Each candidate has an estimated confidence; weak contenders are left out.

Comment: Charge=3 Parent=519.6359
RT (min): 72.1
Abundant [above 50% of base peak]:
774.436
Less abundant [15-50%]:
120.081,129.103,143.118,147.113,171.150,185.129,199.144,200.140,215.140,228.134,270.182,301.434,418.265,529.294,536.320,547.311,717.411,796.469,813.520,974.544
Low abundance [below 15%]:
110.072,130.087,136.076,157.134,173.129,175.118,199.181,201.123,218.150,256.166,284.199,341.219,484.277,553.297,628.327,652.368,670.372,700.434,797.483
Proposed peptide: VVALAESLGGIESLAK (99%)
PTMs: none | Chemical formula: C69H121N17O23 | Calculated mass: 1555.8821 Da | Intensity explained: 66% | Bonds covered: 10 of 15 | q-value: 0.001 | Protein: Cystathionase (Cystathionine gamma-lyase), like isoform X1 (cthl, A0AC58JR39) | Position in protein: 337-352 | Protein's organism: Danio rerio
Interpreted peaks: y1-H2O (129.10), y1-NH3 (130.09), y1 (147.11), internal AL-CO (157.13), a2 (171.15), internal AL (185.13), b2 (199.14), y2-H2O (200.14), y2-NH3 (201.12), y2 (218.15), internal LGG (228.13), internal ALA (256.17), b3 (270.18), internal VAL (284.20), internal LGGI (341.22), y4 (418.27), y5-H2O (529.29), y5 (547.31), b7-H2O (652.37), b7 (670.37), y7 (717.41), y8 (774.44), y10 (974.54)

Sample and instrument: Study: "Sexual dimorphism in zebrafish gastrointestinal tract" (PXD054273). organism=Danio rerio. Digestion: trypsin. How were the spectra acquired? On Q Exactive HF, using HCD.